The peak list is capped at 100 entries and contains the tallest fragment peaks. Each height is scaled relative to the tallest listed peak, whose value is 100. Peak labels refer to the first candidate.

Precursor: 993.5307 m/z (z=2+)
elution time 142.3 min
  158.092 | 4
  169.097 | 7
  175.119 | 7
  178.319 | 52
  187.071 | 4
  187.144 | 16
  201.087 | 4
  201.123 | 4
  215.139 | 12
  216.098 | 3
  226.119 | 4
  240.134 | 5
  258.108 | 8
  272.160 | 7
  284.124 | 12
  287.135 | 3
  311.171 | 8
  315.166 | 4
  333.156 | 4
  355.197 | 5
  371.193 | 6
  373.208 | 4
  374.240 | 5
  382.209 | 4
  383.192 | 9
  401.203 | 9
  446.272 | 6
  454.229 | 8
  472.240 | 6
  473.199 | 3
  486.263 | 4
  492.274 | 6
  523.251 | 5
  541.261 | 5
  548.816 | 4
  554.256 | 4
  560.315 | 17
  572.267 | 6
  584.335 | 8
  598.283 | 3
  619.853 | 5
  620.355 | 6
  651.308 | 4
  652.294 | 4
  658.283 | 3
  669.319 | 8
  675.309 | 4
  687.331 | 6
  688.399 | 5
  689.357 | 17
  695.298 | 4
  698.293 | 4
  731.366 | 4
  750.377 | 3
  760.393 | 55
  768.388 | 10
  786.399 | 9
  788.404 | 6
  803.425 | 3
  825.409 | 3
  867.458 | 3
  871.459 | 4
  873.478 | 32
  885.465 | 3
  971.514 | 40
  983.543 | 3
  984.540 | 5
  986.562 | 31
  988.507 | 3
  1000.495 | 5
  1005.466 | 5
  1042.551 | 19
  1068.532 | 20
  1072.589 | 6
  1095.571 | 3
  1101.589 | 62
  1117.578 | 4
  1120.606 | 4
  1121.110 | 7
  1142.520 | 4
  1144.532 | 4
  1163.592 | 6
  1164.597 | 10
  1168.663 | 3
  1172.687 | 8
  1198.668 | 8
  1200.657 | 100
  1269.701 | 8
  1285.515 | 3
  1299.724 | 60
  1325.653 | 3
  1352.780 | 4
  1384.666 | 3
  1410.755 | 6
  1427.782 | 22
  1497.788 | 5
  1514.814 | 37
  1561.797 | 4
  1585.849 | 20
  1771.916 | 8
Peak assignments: 175.119 y1 +R | 446.272 y4 +GLT | 560.315 y5 +N | 689.357 y6 +E | 760.393 y7 +A | 873.478 y8 +L | 986.562 y9 +L | 1101.589 y10 +D | 1200.657 y11 +V | 1299.724 y12 +V | 1427.782 y13 +Q | 1514.814 y14 +S | 1585.849 y15 +A | 1771.916 y17 +GE | 215.139 b2 +TL | 272.160 b3 +G | 401.203 b4 +E | 472.240 b5 +A | 687.331 b7 +SQ | 786.399 b8 +V | 885.465 b9 +V | 1000.495 b10 +D | 158.092 y1-NH3 | 1410.755 y13-NH3 | 1497.788 y14-NH3 | 383.192 b4-H2O | 454.229 b5-H2O | 541.261 b6-H2O | 669.319 b7-H2O | 768.388 b8-H2O | 867.458 b9-H2O | 1095.571 b11-H2O | 187.144 a2 | 373.208 a4 | 187.071 int(GE) | 201.087 int(EA) | 216.098 int(SQ) | 258.108 int(GEA) | 287.135 int(ASQ) | 315.166 int(SQV) | 371.193 int(LGEA)
Top hit: TLGEASQVVDLLAENGLTR (prob. 99%)
Modifications: none
Theoretical neutral mass: 1985.0429 Da
Error: +2.0 ppm
Share of listed intensity explained: 62%
Backbone bonds with an ion: 15 of 18
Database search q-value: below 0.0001
Observed mass: 1985.047 Da

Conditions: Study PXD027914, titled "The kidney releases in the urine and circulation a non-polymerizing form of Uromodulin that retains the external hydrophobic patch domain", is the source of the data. Experimental condition: organism: Homo sapiens; method: Orbitrap Fusion Lumos, trypsin digest, EThcD. Enzyme: trypsin. Fragmentation by HCD.